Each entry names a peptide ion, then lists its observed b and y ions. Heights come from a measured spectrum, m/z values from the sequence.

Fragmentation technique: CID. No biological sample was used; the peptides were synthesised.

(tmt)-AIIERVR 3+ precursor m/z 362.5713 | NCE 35
175.119 = 35% = y1, 215.648 = 63% = y3(2+), 274.187 = 20% = y2, 280.169 = 3% = y4(2+), 301.207 = 12% = b1, 336.711 = 5% = y5(2+), 393.253 = 19% = y6(2+), 406.763 = 100% = b5(2+), 414.291 = 97% = b2, 430.288 = 4% = y3,
456.297 = 23% = b6(2+), 527.375 = 24% = b3, 559.331 = 4% = y4, 656.418 = 24% = b4, 672.415 = 2% = y5

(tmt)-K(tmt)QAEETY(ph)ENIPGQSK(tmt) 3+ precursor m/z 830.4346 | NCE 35
373.224 = 5% = y5(2+), 376.276 = 2% = y1, 393.766 = 1% = b3(2+), 458.287 = 3% = b4(2+), 463.308 = 5% = y2, 522.808 = 5% = b5(2+), 573.332 = 4% = b6(2+), 587.428 = 2% = b1, 591.366 = 2% = y3, 648.388 = 5% = y4,
694.847 = 5% = b7(2+), 715.487 = 2% = b2, 745.441 = 99% = y5, 759.368 = 13% = b8(2+), 786.524 = 5% = b3, 816.390 = 39% = b9(2+), 858.525 = 21% = y6, 872.932 = 100% = b10(2+), 915.566 = 2% = b4, 921.458 = 2% = b11(2+),
949.969 = 1% = b12(2+), 972.568 = 3% = y7, 1013.998 = 3% = b13(2+), 1044.609 = 2% = b5, 1057.514 = 1% = b14(2+), 1101.610 = 2% = y8, 1744.856 = 2% = b10

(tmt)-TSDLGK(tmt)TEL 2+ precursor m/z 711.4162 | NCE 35
331.218 = 7% = b1, 418.250 = 5% = b2, 530.824 = 26% = b6(2+), 533.277 = 100% = b3, 581.348 = 19% = b7(2+), 646.361 = 95% = b4, 719.450 = 4% = y4, 776.472 = 22% = y5, 889.556 = 92% = y6, 1004.583 = 8% = y7,
1091.615 = 15% = y8

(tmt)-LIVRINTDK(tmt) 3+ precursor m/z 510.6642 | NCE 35
188.642 = 2% = y1(2+), 343.254 = 12% = b1, 356.258 = 17% = b4(2+), 376.276 = 57% = y1, 456.338 = 23% = b2, 469.821 = 9% = b6(2+), 488.293 = 3% = y6(2+), 491.303 = 27% = y2, 520.345 = 2% = b7(2+), 537.827 = 9% = y7(2+),
555.407 = 18% = b3, 577.858 = 100% = b8(2+), 592.350 = 18% = y3, 594.369 = 33% = y8(2+), 706.393 = 14% = y4, 819.477 = 11% = y5, 824.592 = 1% = b5

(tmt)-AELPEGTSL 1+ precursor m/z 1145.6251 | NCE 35
430.250 = 58% = b2, 543.334 = 100% = b3, 603.298 = 25% = y6, 640.387 = 6% = b4, 716.383 = 10% = y7, 769.429 = 50% = b5, 826.451 = 21% = b6, 845.425 = 1% = y8, 927.498 = 42% = b7, 1014.531 = 28% = b8

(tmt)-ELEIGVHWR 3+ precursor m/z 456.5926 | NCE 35
175.119 = 13% = y1, 249.632 = 43% = y3(2+), 299.166 = 11% = y4(2+), 327.677 = 29% = y5(2+), 359.213 = 6% = b1, 361.198 = 69% = y2, 384.219 = 92% = y6(2+), 448.741 = 28% = y7(2+), 472.297 = 24% = b2, 498.257 = 93% = y3,
504.290 = 56% = b7(2+), 505.283 = 12% = y8(2+), 597.326 = 30% = y4, 601.339 = 100% = b3, 654.347 = 37% = y5, 714.424 = 15% = b4, 767.431 = 7% = y6, 771.445 = 46% = b5, 870.513 = 29% = b6, 896.474 = 1% = y7

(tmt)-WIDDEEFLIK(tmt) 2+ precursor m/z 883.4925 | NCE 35
376.276 = 53% = y1, 416.250 = 27% = b1, 489.360 = 26% = y2, 529.334 = 28% = b2, 561.816 = 2% = y7(2+), 602.444 = 21% = y3, 619.329 = 2% = y8(2+), 644.361 = 86% = b3, 749.512 = 47% = y4, 759.387 = 99% = b4,
878.555 = 3% = y5, 888.430 = 5% = b5, 1007.597 = 81% = y6, 1017.473 = 36% = b6, 1122.624 = 100% = y7, 1164.541 = 34% = b7, 1237.651 = 40% = y8, 1277.625 = 39% = b8, 1350.735 = 40% = y9, 1390.709 = 53% = b9

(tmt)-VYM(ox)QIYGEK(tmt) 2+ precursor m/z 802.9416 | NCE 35
329.239 = 33% = b1, 376.276 = 67% = y1, 492.302 = 33% = b2, 562.340 = 67% = y3, 725.403 = 100% = y4, 880.480 = 33% = b5

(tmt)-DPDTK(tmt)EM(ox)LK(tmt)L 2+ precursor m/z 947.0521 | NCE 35
345.197 = 7% = b1, 489.360 = 2% = y2, 557.277 = 10% = b3, 602.444 = 3% = y3, 668.917 = 17% = y7(2+), 749.479 = 2% = y4, 774.957 = 100% = y9(2+), 881.505 = 10% = b9(2+), 1144.625 = 3% = b6, 1336.827 = 7% = y7,
1548.907 = 6% = y9

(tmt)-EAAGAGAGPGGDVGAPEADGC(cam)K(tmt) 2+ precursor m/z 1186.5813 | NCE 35
359.213 = 6% = b1, 376.276 = 5% = y1, 430.250 = 9% = b2, 501.287 = 17% = b3, 536.306 = 2% = y2, 558.308 = 17% = b4, 593.328 = 92% = y3, 629.346 = 23% = b5, 686.367 = 25% = b6, 708.355 = 10% = y4,
757.404 = 40% = b7, 779.392 = 24% = y5, 808.383 = 3% = y15(2+), 814.426 = 32% = b8, 872.412 = 3% = y17(2+), 908.435 = 4% = y6, 911.478 = 2% = b9, 968.500 = 8% = b10, 1005.487 = 100% = y7, 1007.479 = 3% = y21(2+),
1025.521 = 7% = b11, 1076.524 = 17% = y8, 1133.546 = 45% = y9, 1140.548 = 91% = b12, 1232.614 = 70% = y10, 1239.617 = 23% = b13, 1296.638 = 18% = b14, 1347.641 = 7% = y11, 1367.675 = 56% = b15, 1404.663 = 9% = y12,
1461.684 = 5% = y13, 1558.737 = 22% = y14, 1593.771 = 11% = b17, 1615.758 = 28% = y15, 1664.808 = 5% = b18, 1686.795 = 6% = y16, 1743.817 = 14% = y17, 1779.835 = 51% = b19, 1814.854 = 5% = y18, 1871.875 = 8% = y19,
1942.913 = 4% = y20, 1996.887 = 3% = b21

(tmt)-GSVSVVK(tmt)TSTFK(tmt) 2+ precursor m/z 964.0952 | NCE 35
287.192 = 5% = b1, 374.224 = 26% = b2, 376.276 = 37% = y1, 473.292 = 32% = b3, 523.344 = 33% = y2, 558.363 = 9% = b7(2+), 560.324 = 60% = b4, 585.368 = 15% = y6(2+), 608.887 = 5% = b8(2+), 624.392 = 21% = y3,
634.903 = 22% = y7(2+), 652.403 = 10% = b9(2+), 659.393 = 63% = b5, 684.437 = 6% = y8(2+), 702.927 = 12% = b10(2+), 711.424 = 59% = y4, 727.953 = 33% = y9(2+), 758.461 = 59% = b6, 776.461 = 35% = b11(2+), 777.487 = 20% = y10(2+),
812.472 = 100% = y5, 821.003 = 16% = y11(2+), 1115.719 = 72% = b7, 1169.729 = 98% = y6, 1216.767 = 29% = b8, 1268.798 = 83% = y7, 1303.799 = 16% = b9, 1367.866 = 21% = y8, 1404.846 = 15% = b10, 1454.898 = 54% = y9,
1551.915 = 18% = b11, 1553.967 = 9% = y10, 1640.999 = 7% = y11

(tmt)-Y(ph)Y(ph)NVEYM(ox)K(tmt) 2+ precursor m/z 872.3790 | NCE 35
376.276 = 50% = y1, 473.200 = 12% = b1, 523.311 = 22% = y2, 636.283 = 4% = y7(2+), 686.374 = 63% = y3, 716.230 = 10% = b2, 815.417 = 40% = y4, 830.272 = 29% = b3, 914.485 = 12% = y5, 929.341 = 41% = b4,
1028.528 = 5% = y6, 1058.383 = 100% = b5, 1221.447 = 49% = b6, 1271.558 = 8% = y7, 1368.482 = 27% = b7

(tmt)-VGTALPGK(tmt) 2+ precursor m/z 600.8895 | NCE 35
329.239 = 13% = b1, 376.276 = 11% = y1, 386.260 = 6% = b2, 433.297 = 4% = y2, 487.308 = 14% = b3, 530.350 = 100% = y3, 558.345 = 34% = b4, 643.434 = 27% = y4, 671.429 = 62% = b5, 714.471 = 11% = y5,
768.482 = 1% = b6, 815.519 = 6% = y6, 825.503 = 3% = b7, 872.540 = 31% = y7

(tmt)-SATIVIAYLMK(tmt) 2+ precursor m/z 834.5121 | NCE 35
317.202 = 11% = b1, 376.276 = 41% = y1, 388.239 = 18% = b2, 427.754 = 1% = y5(2+), 489.287 = 47% = b3, 507.316 = 48% = y2, 602.371 = 70% = b4, 620.400 = 43% = y3, 701.440 = 100% = b5, 783.464 = 68% = y4,
814.524 = 69% = b6, 854.501 = 83% = y5, 885.561 = 66% = b7, 967.585 = 75% = y6, 1048.624 = 39% = b8, 1066.653 = 69% = y7, 1161.708 = 31% = b9, 1179.737 = 25% = y8, 1280.785 = 19% = y9, 1292.749 = 13% = b10,
1351.822 = 10% = y10